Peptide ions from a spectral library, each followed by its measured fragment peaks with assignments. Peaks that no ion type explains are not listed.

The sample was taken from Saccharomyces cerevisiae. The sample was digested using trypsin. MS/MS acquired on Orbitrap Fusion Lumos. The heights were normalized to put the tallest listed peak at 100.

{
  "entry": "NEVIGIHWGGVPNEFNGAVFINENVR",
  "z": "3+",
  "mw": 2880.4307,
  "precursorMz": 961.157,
  "mzs": [120.081, 169.134, 175.119, 197.128, 212.103, 216.098, 244.093, 343.161, 631.314, 744.400, 763.409, 891.468, 949.489, 990.536, 1061.571, 1063.529, 1118.595, 1134.607, 1162.600, 1215.615, 1232.638, 1379.708],
  "intensities": [27, 15, 24, 30, 19, 13, 28, 29, 26, 39, 19, 100, 13, 60, 19, 23, 68, 23, 89, 13, 47, 23],
  "ann": ["immonium F", "int. VP-CO", "y1+", "int. VP", "int. PN", "a2+", "b2+", "b3+", "y5+", "y6+", "b7+", "y7+", "b8+", "y8+", "y9+", "b10+", "y10+", "a11+", "b11+", "y11-NH3+", "y11+", "y12+"]
}
Confidence in the match: strong

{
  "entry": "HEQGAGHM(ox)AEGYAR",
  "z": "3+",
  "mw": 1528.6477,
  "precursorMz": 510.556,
  "mzs": [110.071, 175.119, 239.114, 267.108, 359.157, 432.674, 466.241, 489.224, 504.886, 532.715, 568.251, 580.248, 595.284, 623.273, 623.769, 664.802, 666.321, 687.795, 696.801, 697.303, 717.308, 749.357, 813.356],
  "intensities": [46, 11, 12, 24, 42, 23, 22, 100, 10, 6, 9, 32, 26, 8, 17, 14, 63, 9, 11, 11, 11, 42, 21],
  "ann": ["immonium H", "y1+", "a2+", "b2+", "b7++", "b8++", "y4+", "prec-CH4SO+++", "prec-NH3+++", "b10++", "y11++", "b6+", "y5+", "y12-H2O++", "y12-NH3++", "y13-CH4SO++", "y6+", "y13-H2O++", "y13++", "y13++ isotope", "b7+", "y7-CH4SO+", "y7+"]
}
Confidence in the match: very strong

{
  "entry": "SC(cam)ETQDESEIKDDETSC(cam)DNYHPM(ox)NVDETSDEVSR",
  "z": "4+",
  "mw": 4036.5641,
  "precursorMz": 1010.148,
  "mzs": [175.119, 220.075, 248.070, 377.112, 490.262, 692.321, 715.825, 747.825, 748.324, 793.370, 816.352, 922.412, 954.908, 1037.440, 1092.424, 1135.950, 1144.798, 1186.468, 1221.153, 1250.554, 1308.504, 1334.018, 1366.022, 1430.079, 1430.641, 1494.638],
  "intensities": [16, 28, 93, 30, 35, 18, 18, 29, 31, 25, 22, 53, 20, 65, 19, 34, 18, 22, 20, 26, 16, 22, 22, 20, 100, 90],
  "ann": ["y1+", "a2+", "b2+", "b3+", "y4+", "y6+", "y13-CH4SO++", "y13++", "y13++ isotope", "y7+", "y14++", "y8+", "y16++", "y9+", "y18++", "y19++", "y29+++", "y20++", "y31+++", "y11+", "y22++", "y23-CH4SO++", "y23++", "y24++", "y13-CH4SO+", "y13+"]
}
Confidence in the match: very strong

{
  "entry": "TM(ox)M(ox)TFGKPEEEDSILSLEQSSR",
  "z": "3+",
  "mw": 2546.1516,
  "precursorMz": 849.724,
  "mzs": [120.081, 173.129, 175.119, 185.092, 186.124, 201.123, 227.102, 249.090, 349.183, 356.145, 396.125, 477.242, 485.186, 497.175, 600.214, 606.285, 714.788, 719.367, 749.298, 758.303, 806.401, 919.485, 1032.574, 1119.600, 1150.041, 1234.633, 1718.806],
  "intensities": [7, 6, 10, 5, 6, 10, 7, 20, 5, 6, 5, 14, 7, 5, 11, 29, 5, 25, 9, 8, 92, 100, 10, 14, 7, 10, 13],
  "ann": ["immonium F", "int. SI-CO", "y1+", "b2-CH4SO+", "int. GK", "int. SI", "int. PE", "b2+", "y3+", "int. PEE", "b3+", "y4+", "int. PEEE", "b4+", "int. PEEED", "y5+", "b12++", "y6+", "b13-H2O++", "b13++", "y7+", "y8+", "y9+", "y10+", "y20++", "y11+", "y15+"]
}
Confidence in the match: very strong

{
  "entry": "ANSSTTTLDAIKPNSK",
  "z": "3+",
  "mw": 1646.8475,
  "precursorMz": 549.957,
  "mzs": [129.102, 169.061, 186.087, 273.119, 445.240, 493.287, 543.812, 573.338, 594.336, 644.859, 686.420, 688.375, 688.876, 731.891, 757.457, 872.486, 985.570, 1086.615, 1187.667],
  "intensities": [41, 42, 55, 13, 100, 19, 31, 51, 44, 55, 29, 33, 34, 56, 39, 91, 39, 37, 13],
  "ann": ["y1-H2O+", "b2-NH3+", "b2+", "b3+", "y4+", "y9++", "y10++", "y5+", "y11++", "y12++", "y6+", "y13++", "y13++ isotope", "y14++", "y7+", "y8+", "y9+", "y10+", "y11+"]
}
Confidence in the match: very strong